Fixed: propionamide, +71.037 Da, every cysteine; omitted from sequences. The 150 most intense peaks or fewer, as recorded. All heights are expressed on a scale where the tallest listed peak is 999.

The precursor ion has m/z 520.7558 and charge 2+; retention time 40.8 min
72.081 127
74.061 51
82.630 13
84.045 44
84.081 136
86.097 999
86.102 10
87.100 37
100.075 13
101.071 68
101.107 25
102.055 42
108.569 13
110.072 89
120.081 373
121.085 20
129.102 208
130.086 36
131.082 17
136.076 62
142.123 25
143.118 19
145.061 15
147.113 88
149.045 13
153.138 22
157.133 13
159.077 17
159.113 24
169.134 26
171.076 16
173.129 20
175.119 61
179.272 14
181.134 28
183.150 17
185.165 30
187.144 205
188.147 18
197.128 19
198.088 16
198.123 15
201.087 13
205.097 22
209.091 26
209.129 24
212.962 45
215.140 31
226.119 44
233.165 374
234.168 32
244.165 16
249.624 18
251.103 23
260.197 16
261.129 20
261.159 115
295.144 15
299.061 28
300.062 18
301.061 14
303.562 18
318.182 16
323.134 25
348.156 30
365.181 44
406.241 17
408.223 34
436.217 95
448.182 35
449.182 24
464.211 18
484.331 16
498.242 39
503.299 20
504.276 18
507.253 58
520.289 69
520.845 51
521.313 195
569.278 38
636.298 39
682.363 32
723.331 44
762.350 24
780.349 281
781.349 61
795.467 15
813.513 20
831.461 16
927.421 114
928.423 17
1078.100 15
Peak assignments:
147.113 y1
365.181 y2
436.217 y3
507.253 y4
636.298 y5
723.331 y6
780.349 y7
927.421 y8
464.211 y8++
261.159 b2
318.182 b3
129.102 y1-H2O
130.086 y1-NH3
348.156 y2-NH3
762.350 y7-H2O
233.165 a2
145.061 internal GS
201.087 internal EA
205.097 internal FG
84.045 immonium E-H2O
84.081 immonium K-NH3
86.097 immonium L/I
101.107 immonium K
102.055 immonium E
120.081 immonium F
87.100 immonium L/I isotope
121.085 immonium F isotope
234.168 a2 isotope
781.349 y7 isotope
928.423 y8 isotope
Likeliest peptide: IFGSEAAW(+31.99)K
Probability correct: 0.90
Molecular formula: C48H69N11O15
Calculated mass: 1039.4975 Da
Bond coverage: 8 of 8
Organism: Bos taurus
Observed mass: 1039.497 Da

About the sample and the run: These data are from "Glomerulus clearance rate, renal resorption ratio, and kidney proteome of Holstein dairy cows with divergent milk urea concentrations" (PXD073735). The sample material stems from Bos taurus. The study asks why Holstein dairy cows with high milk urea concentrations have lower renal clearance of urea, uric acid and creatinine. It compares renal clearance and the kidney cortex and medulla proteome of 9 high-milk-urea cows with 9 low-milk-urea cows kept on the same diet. The enzyme used for digestion was trypsin. The peptides were measured on Q Exactive HF.